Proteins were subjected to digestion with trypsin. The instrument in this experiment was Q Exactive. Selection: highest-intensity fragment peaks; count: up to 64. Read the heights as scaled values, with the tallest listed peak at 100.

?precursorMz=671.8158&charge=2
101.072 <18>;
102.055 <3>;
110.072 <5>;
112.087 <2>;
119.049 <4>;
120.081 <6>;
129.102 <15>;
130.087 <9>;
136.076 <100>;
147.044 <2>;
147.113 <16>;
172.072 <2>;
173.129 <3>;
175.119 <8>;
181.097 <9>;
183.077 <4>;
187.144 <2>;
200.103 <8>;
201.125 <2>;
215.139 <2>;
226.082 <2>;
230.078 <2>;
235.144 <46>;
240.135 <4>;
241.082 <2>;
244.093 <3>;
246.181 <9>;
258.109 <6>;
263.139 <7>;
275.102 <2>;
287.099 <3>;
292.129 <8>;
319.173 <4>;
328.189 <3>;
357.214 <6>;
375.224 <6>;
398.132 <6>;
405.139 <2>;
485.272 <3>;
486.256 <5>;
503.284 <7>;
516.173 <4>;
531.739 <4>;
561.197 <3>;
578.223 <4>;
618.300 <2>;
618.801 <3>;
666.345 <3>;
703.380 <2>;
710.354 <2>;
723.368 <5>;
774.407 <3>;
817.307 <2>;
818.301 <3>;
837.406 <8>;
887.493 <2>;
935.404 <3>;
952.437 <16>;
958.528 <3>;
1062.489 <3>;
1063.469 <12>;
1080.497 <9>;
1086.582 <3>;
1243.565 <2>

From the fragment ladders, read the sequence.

The precursor is at m/z 671.8158, its charge is 2+, and its neutral mass is 1341.617 Da.

Beginning at water plus a proton (19.018), read the y ions from the C-terminus:
y1 147.113: +128.095 = K
y2 246.181: +99.068 = V
y3 375.224: +129.043 = E
y4 503.284: +128.060 = Q
y5 666.345: +163.061 = Y
y6 723.368: +57.023 = G
y7 837.406: +114.038 = N
y8 952.437: +115.031 = D
y9 1080.497: +128.060 = Q
y10 1243.565: +163.068 = Y
Whole peptide (MH+) minus the last y ion: 99.06 = V

The matched sequence, VYQDNGYQEVK, has a theoretical mass of 1341.620 Da.

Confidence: near certain
Matched peaks:
immonium Q: 101.072
immonium E: 102.055
y1-H2O+: 129.102
y1-NH3+: 130.087
immonium Y: 136.076
y1+: 147.113
int. NG: 172.072
int. DN: 230.078
a2+: 235.144
int. QD: 244.093
y2+: 246.181
int. QE: 258.109
b2+: 263.139
int. DNG: 287.099
int. YQ: 292.129
y3-H2O+: 357.214
y3+: 375.224
y4-H2O+: 485.272
y4-NH3+: 486.256
y4+: 503.284
y5+: 666.345
y6+: 723.368
y7+: 837.406
y8-NH3+: 935.404
y8+: 952.437
y9-H2O+: 1062.489
y9-NH3+: 1063.469
y9+: 1080.497
y10+: 1243.565